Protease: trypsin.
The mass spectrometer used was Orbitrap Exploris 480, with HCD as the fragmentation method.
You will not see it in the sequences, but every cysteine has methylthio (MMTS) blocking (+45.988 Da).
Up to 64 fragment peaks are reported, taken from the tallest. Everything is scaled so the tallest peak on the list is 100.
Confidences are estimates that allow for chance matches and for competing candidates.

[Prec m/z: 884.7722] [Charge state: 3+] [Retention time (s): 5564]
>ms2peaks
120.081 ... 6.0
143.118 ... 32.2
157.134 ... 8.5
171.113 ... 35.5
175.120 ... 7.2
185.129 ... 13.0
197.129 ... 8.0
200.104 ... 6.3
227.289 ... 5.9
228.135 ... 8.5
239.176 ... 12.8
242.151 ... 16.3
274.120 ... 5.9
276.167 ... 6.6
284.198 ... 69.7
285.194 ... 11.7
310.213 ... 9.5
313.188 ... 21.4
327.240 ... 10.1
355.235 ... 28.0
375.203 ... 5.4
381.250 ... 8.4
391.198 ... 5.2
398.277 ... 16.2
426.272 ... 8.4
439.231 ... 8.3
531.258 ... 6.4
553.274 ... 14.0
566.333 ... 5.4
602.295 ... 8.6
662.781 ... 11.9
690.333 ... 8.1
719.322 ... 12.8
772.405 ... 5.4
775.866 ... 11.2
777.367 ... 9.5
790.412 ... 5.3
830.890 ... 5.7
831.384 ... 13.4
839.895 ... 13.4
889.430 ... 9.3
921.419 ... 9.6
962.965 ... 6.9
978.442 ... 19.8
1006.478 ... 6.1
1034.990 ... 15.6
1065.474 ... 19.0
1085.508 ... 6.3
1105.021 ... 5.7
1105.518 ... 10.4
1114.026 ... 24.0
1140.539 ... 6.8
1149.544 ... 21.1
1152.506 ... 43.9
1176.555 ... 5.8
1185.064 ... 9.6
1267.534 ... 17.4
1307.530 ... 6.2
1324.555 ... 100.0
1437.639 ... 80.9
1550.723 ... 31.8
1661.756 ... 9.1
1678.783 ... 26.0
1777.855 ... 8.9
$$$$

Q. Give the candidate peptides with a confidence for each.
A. GLLAAGTGSFVQILGDSSGGSSHNYTR, 0.99

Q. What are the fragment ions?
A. 120.081 Imm-F, 143.118 a2, 157.134 internal LA-CO, 171.113 b2, 175.120 y1, 185.129 internal LA, 200.104 internal AAG, 228.135 internal VQ, 242.151 internal QI, 276.167 y2, 284.198 b3, 313.188 internal LAAG, 327.240 a4, 355.235 b4, 375.203 internal FVQ, 391.198 internal GSFV, 398.277 a5, 426.272 b5, 439.231 y3, 553.274 y4, 566.333 b7-H2O, 662.781 y13++, 690.333 y5, 719.322 y14++, 775.866 y15++, 777.367 y6, 830.890 y16-H2O++, 831.384 y16-NH3++, 839.895 y16++, 889.430 y17++, 921.419 y8, 962.965 y18++, 978.442 y9, 1006.478 y19++, 1034.990 y20++, 1065.474 y10, 1085.508 y21++, 1105.021 y22-H2O++, 1105.518 y22-NH3++, 1114.026 y22++, 1140.539 y23-H2O++, 1149.544 y23++, 1152.506 y11, 1176.555 y24-NH3++, 1185.064 y24++, 1267.534 y12, 1307.530 y13-NH3, 1324.555 y13, 1437.639 y14, 1550.723 y15, 1661.756 y16-NH3, 1678.783 y16, 1777.855 y17

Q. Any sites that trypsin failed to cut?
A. None present.